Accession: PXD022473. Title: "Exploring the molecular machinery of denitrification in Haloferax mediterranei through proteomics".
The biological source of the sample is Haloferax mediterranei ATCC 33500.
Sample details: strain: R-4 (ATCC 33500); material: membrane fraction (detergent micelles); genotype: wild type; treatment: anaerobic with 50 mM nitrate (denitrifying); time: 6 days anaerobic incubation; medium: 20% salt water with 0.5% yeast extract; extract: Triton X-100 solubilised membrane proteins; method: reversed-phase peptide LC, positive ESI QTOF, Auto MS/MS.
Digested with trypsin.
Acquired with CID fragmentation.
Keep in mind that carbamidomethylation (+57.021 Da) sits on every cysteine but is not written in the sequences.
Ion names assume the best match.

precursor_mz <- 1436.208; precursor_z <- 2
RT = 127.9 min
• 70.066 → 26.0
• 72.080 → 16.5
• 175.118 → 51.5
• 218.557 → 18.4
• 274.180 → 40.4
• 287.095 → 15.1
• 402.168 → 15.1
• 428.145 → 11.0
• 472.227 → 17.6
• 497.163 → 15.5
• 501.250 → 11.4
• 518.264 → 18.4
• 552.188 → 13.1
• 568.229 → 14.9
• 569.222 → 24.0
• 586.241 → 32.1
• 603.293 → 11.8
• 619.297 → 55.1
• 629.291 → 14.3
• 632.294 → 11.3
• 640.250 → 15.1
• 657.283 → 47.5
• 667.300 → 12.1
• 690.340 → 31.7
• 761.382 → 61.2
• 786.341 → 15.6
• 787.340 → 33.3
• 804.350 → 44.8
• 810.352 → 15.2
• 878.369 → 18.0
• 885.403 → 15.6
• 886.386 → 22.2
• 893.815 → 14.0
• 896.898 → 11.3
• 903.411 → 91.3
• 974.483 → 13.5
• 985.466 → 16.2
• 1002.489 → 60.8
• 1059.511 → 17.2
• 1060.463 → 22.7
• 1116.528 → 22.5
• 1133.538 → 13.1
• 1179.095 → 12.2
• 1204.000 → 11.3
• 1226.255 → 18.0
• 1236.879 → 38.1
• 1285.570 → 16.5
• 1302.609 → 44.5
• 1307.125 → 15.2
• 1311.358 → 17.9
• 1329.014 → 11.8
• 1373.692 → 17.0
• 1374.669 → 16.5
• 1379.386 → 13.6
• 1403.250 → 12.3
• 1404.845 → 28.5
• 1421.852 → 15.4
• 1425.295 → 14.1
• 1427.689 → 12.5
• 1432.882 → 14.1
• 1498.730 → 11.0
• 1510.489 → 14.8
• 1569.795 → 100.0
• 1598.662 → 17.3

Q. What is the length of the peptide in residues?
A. 28 amino acid residues.

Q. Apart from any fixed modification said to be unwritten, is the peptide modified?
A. Nope.

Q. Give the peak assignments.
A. 1569.80 (y15+); 903.41 (b9+); 761.38 (y7+); 1002.49 (b10+); 619.30 (y5+); 175.12 (y1+); 657.28 (b7+); 804.35 (b8+); 1302.61 (b13+); 787.34 (b8-NH3+); 586.24 (b6+); 690.34 (y6+); 70.07 (imm P); 569.22 (b6-NH3+); 1116.53 (b12+); 886.39 (b9-NH3+); 518.26 (y4+); 1059.51 (b11+); 1373.69 (y13+); 72.08 (imm V); 1285.57 (b13-NH3+); 985.47 (b10-NH3+); 786.34 (b8-H2O+); 885.40 (b9-H2O+); 640.25 (b7-NH3+); 287.10 (b3+); 568.23 (b6-H2O+); 629.29 (a7+); 1427.69 (p-NH3++); 1179.10 (y23++); 1498.73 (b15+)

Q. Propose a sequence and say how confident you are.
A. NGDIDAAFVVGGWPVGAIEELAATEDVR (prob. 0.99)

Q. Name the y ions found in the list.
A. y1, y4, y5, y6, y7, y13, y15 and y23.

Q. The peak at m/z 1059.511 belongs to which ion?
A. m/z 1059.511 = b11+; the first 11 residues (NGDIDAAFVVG), charge 1+.

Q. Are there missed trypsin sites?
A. Missed cleavages: none.

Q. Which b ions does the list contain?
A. b3, b6, b7, b8, b9, b10, b11, b12, b13 and b15.